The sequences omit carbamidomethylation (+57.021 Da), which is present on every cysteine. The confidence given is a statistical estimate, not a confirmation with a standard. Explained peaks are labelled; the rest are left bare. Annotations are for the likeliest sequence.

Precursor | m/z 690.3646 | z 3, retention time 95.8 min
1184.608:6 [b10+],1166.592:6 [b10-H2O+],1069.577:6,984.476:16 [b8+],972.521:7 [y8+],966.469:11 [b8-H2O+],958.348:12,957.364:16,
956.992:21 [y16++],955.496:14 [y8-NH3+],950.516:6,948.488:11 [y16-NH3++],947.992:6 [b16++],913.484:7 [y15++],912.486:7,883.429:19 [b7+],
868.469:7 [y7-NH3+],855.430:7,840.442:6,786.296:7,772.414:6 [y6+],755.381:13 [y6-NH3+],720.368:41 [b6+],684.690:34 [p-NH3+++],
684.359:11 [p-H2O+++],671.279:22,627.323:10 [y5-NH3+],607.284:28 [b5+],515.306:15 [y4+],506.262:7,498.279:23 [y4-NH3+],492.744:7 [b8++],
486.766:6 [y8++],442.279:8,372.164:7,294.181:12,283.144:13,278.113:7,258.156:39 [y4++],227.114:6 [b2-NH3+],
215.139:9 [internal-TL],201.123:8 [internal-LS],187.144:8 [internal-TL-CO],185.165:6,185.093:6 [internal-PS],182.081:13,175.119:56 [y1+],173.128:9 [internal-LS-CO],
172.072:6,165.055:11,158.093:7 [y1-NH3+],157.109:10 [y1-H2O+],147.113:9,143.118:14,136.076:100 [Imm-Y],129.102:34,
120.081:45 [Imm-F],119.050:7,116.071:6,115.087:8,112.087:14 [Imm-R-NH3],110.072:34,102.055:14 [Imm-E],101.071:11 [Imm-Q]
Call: RSFSELYTLSLQEPSRR (99%)
Formula: C90H145N27O29 | Calculated mass: 2068.0702 Da | Precursor mass error: +0.9 ppm | Share of listed intensity explained: 70% | Taxon: Homo sapiens | Stretches of unproven order: F3-E5, Q12-E13, P14-R16

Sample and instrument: Taxonomy: Homo sapiens. Sample conditions: material: peripheral blood mononuclear cells; treatment: inflammatory stimulation plus dexamethasone; extract: nuclear proteins; method: Q Exactive LC-MS/MS. enzyme=trypsin. The fragments were produced by HCD.